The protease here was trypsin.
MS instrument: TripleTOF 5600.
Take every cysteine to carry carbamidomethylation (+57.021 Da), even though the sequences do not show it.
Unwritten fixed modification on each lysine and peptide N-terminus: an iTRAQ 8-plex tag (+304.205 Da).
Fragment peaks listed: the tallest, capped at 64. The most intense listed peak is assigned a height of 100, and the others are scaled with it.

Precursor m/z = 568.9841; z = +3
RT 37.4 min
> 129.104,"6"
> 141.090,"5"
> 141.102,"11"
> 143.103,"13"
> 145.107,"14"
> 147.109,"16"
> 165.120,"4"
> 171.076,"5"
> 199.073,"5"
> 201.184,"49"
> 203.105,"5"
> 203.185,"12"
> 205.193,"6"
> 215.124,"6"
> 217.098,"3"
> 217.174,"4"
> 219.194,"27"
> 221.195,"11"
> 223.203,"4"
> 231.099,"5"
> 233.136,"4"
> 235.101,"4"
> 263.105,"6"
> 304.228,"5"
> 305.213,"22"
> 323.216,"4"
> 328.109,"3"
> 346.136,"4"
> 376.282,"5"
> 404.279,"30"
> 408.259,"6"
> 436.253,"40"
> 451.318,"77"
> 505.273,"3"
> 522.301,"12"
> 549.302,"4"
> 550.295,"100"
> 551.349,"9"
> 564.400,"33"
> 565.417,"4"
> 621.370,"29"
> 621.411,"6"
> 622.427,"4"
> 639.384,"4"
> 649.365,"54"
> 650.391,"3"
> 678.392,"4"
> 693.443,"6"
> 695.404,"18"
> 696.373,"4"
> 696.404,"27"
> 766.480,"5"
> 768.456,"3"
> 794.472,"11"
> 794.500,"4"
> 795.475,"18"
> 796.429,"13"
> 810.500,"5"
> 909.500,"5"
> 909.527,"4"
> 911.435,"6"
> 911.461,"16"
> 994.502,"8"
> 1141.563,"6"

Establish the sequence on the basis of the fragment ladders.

The precursor sits at m/z 568.9841 with charge 3+, so the neutral mass is 1703.930 Da.

y ladder, read from the C-terminal end, beginning with water plus a proton (19.018):
y1 451.318: +432.300 = K(+304.21)
y2 564.400: +113.082 = L/I
y3 693.443: +129.043 = E
y4 794.500: +101.057 = T
y5 909.527: +115.027 = D
From the final y ion to the whole peptide (MH+): 795.41 = residues left unassigned

Beginning at a proton (1.007), read the b ions from the N-terminus:
b1 436.253: +435.246 = M with the terminal +304.21
b2 550.295: +114.042 = N
b3 649.365: +99.070 = V
b4 796.429: +147.064 = F
b5 911.461: +115.032 = D
b7 1141.563: +230.102 = perhaps E + T, or M + V (order unknown)
The gap from the last b ion to the whole peptide (MH+, less water) is 545.36, which corresponds to residues left unassigned

The peptide comes out as MNVFDTELK, calculated mass 1703.938 Da. The ladders do not distinguish L from I.

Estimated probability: 99%
What each peak is: 231.099 (internal-TE), 263.105 (internal-FD), 305.213 (intact tag), 408.259 (a1), 436.253 (b1), 451.318 (y1), 522.301 (a2), 550.295 (b2), 564.400 (y2), 621.370 (a3), 649.365 (b3), 693.443 (y3), 794.500 (y4), 796.429 (b4), 909.527 (y5), 911.461 (b5), 994.502 (b6-18), 1141.563 (b7)